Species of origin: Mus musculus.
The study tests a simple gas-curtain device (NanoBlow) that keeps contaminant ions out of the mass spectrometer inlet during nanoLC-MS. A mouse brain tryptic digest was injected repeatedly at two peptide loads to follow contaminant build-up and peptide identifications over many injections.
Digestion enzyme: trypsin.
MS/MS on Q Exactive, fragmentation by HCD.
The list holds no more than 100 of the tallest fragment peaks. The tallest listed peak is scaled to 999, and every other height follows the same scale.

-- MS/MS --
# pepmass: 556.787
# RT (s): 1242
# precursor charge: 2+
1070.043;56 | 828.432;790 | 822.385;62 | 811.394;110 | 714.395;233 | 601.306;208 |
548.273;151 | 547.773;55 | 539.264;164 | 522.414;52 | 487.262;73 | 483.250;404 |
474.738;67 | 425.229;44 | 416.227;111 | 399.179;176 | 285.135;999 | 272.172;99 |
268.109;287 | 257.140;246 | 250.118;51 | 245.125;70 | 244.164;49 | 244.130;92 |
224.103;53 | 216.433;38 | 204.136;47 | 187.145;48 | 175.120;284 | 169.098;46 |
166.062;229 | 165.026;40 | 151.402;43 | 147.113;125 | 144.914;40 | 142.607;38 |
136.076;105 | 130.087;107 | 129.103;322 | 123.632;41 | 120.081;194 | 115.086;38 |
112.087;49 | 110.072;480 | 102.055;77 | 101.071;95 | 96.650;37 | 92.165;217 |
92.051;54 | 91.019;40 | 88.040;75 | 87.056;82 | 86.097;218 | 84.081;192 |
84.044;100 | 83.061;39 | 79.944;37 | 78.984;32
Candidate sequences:
* FHNLNAGPSR (confidence 0.99)
Monoisotopic mass: 1111.5523 Da
Bonds covered: 7 of 9
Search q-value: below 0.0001
Protein's organism: Mus musculus
Order not fixed by the main ion series: G7-S9
Annotation: y1 = 175.120; y4 = 416.227; y5 = 487.262; y6 = 601.306; y7 = 714.395; y8 = 828.432; y9²⁺ = 483.250; b2 = 285.135; b3 = 399.179; y2-NH3 = 245.125; y9-NH3²⁺ = 474.738; a2 = 257.140; prec-H2O²⁺ = 547.773; prec-NH3²⁺ = 548.273; imm(L/I) = 86.097; imm(N) = 87.056; imm(H) = 110.072; imm(R-NH3) = 112.087; imm(F) = 120.081